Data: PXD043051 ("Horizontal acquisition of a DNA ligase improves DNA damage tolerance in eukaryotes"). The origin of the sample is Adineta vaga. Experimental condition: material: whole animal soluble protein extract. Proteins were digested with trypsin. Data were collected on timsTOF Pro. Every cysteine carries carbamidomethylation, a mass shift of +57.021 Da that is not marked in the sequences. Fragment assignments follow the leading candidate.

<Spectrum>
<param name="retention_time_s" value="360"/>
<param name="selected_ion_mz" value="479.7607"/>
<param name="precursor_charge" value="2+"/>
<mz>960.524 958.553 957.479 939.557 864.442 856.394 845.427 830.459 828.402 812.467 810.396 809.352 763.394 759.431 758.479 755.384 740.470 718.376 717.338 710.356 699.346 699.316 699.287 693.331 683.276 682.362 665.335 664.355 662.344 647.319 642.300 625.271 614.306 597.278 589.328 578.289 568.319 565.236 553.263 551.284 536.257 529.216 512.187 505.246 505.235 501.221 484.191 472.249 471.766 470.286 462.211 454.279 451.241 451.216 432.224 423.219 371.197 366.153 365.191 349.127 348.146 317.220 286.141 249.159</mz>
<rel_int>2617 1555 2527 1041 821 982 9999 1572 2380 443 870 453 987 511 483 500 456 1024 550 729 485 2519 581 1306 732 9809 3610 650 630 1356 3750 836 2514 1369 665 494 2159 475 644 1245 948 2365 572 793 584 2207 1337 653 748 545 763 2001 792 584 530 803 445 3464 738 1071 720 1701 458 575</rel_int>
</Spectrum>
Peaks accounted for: 317.220 is y3; 454.279 is y4; 568.319 is y5; 682.362 is y6; 845.427 is y7; 423.219 is y7^2+; 505.246 is b4; 642.300 is b5; 755.384 is b6; 551.284 is y5-NH3; 665.335 is y6-NH3; 828.402 is y7-NH3; 625.271 is b5-NH3; 249.159 is a2; 614.306 is a5; 365.191 is NHL internal; 366.153 is NNH internal; 529.216 is YNNH internal
Putative peptide: LYNNHLGK (secure, 99%)
PTMs: none
Elemental formula: C43H67N13O12
Theoretical neutral mass: 957.5032 Da
Error: +3.8 ppm
Share of listed intensity explained: 54%
Bond coverage: 6 of 7